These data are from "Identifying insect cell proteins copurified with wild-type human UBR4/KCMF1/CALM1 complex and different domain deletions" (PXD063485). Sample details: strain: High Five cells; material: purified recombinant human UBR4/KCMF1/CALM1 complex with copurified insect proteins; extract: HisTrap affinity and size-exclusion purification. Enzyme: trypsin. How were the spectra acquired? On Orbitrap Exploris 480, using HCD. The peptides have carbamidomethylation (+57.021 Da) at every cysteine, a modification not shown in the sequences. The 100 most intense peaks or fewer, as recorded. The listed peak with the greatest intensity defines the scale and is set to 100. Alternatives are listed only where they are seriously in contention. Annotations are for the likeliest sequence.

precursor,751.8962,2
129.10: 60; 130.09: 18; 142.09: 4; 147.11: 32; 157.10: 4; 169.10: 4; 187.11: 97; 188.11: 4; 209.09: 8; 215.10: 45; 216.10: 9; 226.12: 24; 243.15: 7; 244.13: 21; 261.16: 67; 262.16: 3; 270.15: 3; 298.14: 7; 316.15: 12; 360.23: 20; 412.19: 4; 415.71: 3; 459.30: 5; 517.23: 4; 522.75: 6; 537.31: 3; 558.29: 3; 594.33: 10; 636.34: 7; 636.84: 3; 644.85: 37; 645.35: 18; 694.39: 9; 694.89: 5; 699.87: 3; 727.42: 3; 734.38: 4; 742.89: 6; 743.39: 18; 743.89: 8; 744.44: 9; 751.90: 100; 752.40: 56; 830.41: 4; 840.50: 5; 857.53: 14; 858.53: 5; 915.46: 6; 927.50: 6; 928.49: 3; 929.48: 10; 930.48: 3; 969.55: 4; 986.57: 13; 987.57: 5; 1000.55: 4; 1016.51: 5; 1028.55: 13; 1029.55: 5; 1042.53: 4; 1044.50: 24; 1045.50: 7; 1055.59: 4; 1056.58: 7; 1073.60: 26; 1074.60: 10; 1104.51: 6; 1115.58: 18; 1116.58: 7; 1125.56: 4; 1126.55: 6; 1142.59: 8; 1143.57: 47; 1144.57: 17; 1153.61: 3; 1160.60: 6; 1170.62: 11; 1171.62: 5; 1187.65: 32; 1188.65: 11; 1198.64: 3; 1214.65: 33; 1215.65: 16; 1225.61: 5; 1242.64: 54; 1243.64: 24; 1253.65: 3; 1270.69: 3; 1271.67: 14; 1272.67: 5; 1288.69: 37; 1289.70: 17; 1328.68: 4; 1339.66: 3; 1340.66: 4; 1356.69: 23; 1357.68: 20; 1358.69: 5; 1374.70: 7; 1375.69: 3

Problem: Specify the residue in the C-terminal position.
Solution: K = lysine.

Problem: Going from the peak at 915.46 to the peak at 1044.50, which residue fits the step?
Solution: The step is 129.04; glutamate (E) has residue mass 129.04 and matches it.

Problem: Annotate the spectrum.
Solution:
m/z 129.10: y(1)-H2O
m/z 130.09: y(1)-NH3
m/z 147.11: y(1)
m/z 187.11: a(2)
m/z 188.11: a(2) 13C
m/z 215.10: b(2)
m/z 216.10: int(TN)
m/z 243.15: y(2)-H2O
m/z 244.13: y(2)-NH3
m/z 261.16: y(2)
m/z 262.16: y(2) 13C
m/z 298.14: b(3)-H2O
m/z 316.15: b(3)
m/z 360.23: y(3)
m/z 412.19: b(4)-H2O
m/z 459.30: y(4)
m/z 517.23: b(5)
m/z 522.75: b(9)²⁺
m/z 537.31: y(9)²⁺
m/z 594.33: y(10)²⁺
m/z 636.34: y(11)-NH3²⁺
m/z 636.84: y(11)-NH3²⁺ 13C
m/z 644.85: y(11)²⁺
m/z 645.35: y(11)²⁺ 13C
m/z 694.39: y(12)²⁺
m/z 694.89: y(12)²⁺ 13C
m/z 727.42: y(6)-NH3
m/z 742.89: p-H2O²⁺
m/z 743.39: p-NH3²⁺
m/z 743.89: p-NH3²⁺ 13C
m/z 744.44: y(6)
m/z 751.90: p²⁺
m/z 752.40: p²⁺ 13C
m/z 840.50: y(7)-NH3
m/z 857.53: y(7)
m/z 858.53: y(7) 13C
m/z 915.46: b(8)
m/z 969.55: y(8)-NH3
m/z 986.57: y(8)
m/z 987.57: y(8) 13C
m/z 1016.51: a(9)
m/z 1044.50: b(9)
m/z 1045.50: b(9) 13C
m/z 1055.59: y(9)-H2O
m/z 1056.58: y(9)-NH3
m/z 1073.60: y(9)
m/z 1074.60: y(9) 13C
m/z 1115.58: a(10)
m/z 1116.58: a(10) 13C
m/z 1125.56: b(10)-H2O
m/z 1126.55: b(10)-NH3
m/z 1143.57: b(10)
m/z 1144.57: b(10) 13C
m/z 1170.62: y(10)-NH3
m/z 1171.62: y(10)-NH3 13C
m/z 1187.65: y(10)
m/z 1188.65: y(10) 13C
m/z 1214.65: a(11)
m/z 1215.65: a(11) 13C
m/z 1225.61: b(11)-NH3
m/z 1242.64: b(11)
m/z 1243.64: b(11) 13C
m/z 1270.69: y(11)-H2O
m/z 1271.67: y(11)-NH3
m/z 1272.67: y(11)-NH3 13C
m/z 1288.69: y(11)
m/z 1289.70: y(11) 13C
m/z 1328.68: a(12)
m/z 1339.66: b(12)-NH3
m/z 1340.66: b(12)-NH3 13C
m/z 1356.69: b(12)
m/z 1357.68: b(12) 13C
m/z 1358.69: b(12) 13C2

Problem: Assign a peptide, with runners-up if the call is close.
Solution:
#1 DVTNSELREVVNK [0.99]

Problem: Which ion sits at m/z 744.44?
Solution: Peak m/z 744.44 -> y(6): the last 6 residues (REVVNK), charge 1+.

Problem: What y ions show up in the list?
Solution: y1, y2, y3, y4, y6, y7, y8, y9, y10, y11 and y12.

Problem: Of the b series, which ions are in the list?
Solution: b2, b3, b5, b8, b9, b10, b11 and b12.